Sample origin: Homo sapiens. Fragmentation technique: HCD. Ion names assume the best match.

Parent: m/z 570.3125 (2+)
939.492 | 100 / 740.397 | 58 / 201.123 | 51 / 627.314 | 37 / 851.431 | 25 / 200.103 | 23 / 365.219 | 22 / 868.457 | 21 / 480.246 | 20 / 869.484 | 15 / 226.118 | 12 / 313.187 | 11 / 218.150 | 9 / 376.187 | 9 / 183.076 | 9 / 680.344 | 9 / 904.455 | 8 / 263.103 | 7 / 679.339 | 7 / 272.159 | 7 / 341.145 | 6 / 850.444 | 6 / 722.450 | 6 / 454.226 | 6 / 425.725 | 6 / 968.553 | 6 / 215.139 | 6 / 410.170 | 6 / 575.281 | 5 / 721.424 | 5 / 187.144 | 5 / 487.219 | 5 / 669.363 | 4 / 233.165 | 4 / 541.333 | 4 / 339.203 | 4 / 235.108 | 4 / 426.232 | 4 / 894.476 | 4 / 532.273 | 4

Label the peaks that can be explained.
200.103 = int AQ | 201.123 = b_2 | 218.150 = y_2 | 235.108 = int FD-CO | 263.103 = int FD | 272.159 = b_3 | 313.187 = int IAQ | 365.219 = y_3 | 376.187 = int LFD | 410.170 = int FDF | 425.725 = y_7-H2O^2+ | 480.246 = y_4 | 627.314 = y_5 | 740.397 = y_6 | 850.444 = y_7-H2O | 851.431 = y_7-NH3 | 868.457 = y_7 | 904.455 = b_8-H2O | 939.492 = y_8

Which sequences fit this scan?
SIAQLFDFAK, 0.99

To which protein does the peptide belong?
U3 small nucleolar RNA-associated protein 6 homolog (UTP6, Q9NYH9), residues 244 to 253.

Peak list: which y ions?
y2, y3, y4, y5, y6, y7 and y8.

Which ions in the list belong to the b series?
b2 and b3.

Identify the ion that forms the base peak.
m/z 939.492 = y_8; the last 8 residues (AQLFDFAK), charge 1+.